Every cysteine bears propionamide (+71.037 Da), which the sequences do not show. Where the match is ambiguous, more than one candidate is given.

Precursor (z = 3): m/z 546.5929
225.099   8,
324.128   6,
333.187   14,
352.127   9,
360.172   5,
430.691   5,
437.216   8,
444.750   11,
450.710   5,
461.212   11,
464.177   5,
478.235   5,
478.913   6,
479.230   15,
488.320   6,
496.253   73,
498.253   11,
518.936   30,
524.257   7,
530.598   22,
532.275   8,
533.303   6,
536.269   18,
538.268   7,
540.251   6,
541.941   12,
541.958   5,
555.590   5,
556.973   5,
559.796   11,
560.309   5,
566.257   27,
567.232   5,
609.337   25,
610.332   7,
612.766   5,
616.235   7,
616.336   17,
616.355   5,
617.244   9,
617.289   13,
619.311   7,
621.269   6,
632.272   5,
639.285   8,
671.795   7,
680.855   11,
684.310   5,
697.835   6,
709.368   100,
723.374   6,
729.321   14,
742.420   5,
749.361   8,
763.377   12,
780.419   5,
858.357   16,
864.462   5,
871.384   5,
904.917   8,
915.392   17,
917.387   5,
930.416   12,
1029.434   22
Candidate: LEHGEYEGNLYGTR, 99%
Chemical formula: C71H104N20O25
Calculated mass: 1636.7481 Da
Precursor mass error: +5.3 ppm
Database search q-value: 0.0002
Taxon: Homo sapiens
Measured neutral mass: 1636.757 Da
Cleavage: one end was not made by the enzyme
Fragment annotation:
333.187  y3 +GTR
496.253  y4 +Y
609.337  y5 +L
723.374  y6 +N
437.216  b4
566.257  b5 +E
729.321  b6 +Y
858.357  b7 +E
915.392  b8 +G
1029.434  b9 +N
478.235  y4-H2O
479.230  y4-NH3
763.377  y7-NH3
621.269  y11-NH3²⁺
324.128  internal EHG
464.177  internal YEGN

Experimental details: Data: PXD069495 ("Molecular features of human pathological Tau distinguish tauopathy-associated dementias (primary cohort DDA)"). The sample was taken from Homo sapiens. Conditions of this sample: material: cerebral cortex; clinical group: Alzheimer disease; extract: sarkosyl-insoluble fraction. The protease used was trypsin. The peptides were measured on timsTOF Pro.